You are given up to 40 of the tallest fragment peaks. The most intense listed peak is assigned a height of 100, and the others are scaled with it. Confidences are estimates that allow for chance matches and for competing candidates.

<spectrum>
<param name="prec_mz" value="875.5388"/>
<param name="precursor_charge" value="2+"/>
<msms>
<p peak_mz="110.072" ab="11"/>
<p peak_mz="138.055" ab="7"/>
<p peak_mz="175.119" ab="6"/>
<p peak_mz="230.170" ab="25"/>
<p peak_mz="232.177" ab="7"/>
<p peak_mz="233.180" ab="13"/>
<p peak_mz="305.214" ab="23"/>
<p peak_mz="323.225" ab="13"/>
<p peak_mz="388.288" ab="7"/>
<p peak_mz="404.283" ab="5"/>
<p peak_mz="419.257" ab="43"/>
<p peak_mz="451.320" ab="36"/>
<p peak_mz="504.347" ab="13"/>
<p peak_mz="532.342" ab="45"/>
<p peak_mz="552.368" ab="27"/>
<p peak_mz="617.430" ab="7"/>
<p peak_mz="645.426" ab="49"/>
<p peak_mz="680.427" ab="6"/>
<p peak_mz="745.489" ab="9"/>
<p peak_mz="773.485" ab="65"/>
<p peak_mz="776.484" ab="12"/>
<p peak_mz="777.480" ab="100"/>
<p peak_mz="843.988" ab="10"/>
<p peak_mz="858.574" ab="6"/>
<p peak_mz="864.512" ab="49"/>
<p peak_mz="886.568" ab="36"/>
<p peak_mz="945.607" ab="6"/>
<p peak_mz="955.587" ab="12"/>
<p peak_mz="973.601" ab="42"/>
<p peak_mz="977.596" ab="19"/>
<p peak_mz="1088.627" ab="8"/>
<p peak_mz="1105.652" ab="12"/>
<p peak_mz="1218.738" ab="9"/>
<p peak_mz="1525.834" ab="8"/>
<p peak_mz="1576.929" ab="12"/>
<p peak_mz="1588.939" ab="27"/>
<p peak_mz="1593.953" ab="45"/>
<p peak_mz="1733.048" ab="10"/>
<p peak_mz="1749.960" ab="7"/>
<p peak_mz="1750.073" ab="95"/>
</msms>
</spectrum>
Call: (+304.21)-NLLQLSPQTK(+304.21)
Posterior probability: 99%
Chemical formula: C66[13C]14H138N16[15N]4O22
Calculated monoisotopic mass: 1749.0646 Da
Error: -0.9 ppm
Matched intensity: 76%
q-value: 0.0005
Source protein: Ubiquitin conjugation factor E4 A (UBE4A, A0A9F2QU65)
Location: 392-401
Measured neutral mass: 1749.063 Da
Residues the ladder does not order: none
Peaks accounted for: y4 777.480; precursor 1750.073; b4 773.485; b3 645.426; y5 864.512; b2 532.342; b1 419.257; b6 973.601; b5 886.568; y1 451.320; y2 552.368; cleaved tag 305.214; y6 977.596; a2 504.347; y7 1105.652; b6-H2O 955.587; y8 1218.738; a4 745.489; y7-NH3 1088.627; a3 617.430; a6 945.607; a5 858.574; y3 680.427

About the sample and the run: The analysed material came from Python bivittatus. Recorded for this sample: material: heart ventricle tissue; mixed: pooled feeding timepoints (TMT multiplex). Digested with trypsin. Acquired on Q Exactive HF-X. The software merged each recognised isotope cluster into one peak at charge 1.